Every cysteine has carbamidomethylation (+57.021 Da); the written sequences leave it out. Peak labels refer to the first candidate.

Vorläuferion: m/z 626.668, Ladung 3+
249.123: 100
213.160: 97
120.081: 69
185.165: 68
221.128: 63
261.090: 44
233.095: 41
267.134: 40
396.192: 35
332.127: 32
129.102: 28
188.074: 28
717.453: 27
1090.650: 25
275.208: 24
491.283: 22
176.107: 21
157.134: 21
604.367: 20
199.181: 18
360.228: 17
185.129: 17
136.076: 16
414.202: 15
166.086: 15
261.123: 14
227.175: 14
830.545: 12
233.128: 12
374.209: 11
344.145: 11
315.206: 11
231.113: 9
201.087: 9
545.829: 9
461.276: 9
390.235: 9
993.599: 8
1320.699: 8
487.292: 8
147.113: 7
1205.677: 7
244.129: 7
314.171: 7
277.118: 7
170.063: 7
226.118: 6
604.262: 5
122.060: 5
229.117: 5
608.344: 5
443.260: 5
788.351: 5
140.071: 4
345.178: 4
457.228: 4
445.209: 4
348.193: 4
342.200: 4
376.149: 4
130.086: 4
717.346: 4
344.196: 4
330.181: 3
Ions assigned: nothing assigned
Rank 1: none found
Precursor neutral mass: 1876.982 Da

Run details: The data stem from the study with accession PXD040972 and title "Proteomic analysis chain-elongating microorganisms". Conditions of this sample: organism: Clostridium kluyveri-dominated enrichment culture; material: cell pellet; medium: mineral medium. Digestion of the proteins employed trypsin. Run on Q Exactive, fragmented with HCD.